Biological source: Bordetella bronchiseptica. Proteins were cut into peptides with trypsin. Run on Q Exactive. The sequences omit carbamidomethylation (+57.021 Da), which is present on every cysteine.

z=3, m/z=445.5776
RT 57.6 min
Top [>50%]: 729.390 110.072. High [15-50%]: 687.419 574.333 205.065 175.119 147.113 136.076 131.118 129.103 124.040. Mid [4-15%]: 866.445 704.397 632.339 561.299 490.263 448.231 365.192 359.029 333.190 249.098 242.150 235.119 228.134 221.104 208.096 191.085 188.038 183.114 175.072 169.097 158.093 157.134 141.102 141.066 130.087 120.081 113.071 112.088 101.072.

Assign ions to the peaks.
175.119 y1+ +R, 490.263 y4+ +SVE, 561.299 y5+ +A, 632.339 y6+ +A, 729.390 y7+ +P, 866.445 y8+ +H, 242.150 b2+ +LQ, 158.093 y1-NH3+, 141.102 PA-CO internal, 169.097 PA internal, 228.134 QV internal, 235.119 HP internal, 365.192 VQH internal, 101.072 imm(Q), 110.072 imm(H), 112.088 imm(R-NH3)

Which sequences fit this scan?
LQVQHPAASVER
How sure: 0.99

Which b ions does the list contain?
b2.

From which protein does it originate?
Beta-hexosaminidase (nagZ, Q7WH65), residues 307 to 318.

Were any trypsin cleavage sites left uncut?
The peptide contains none.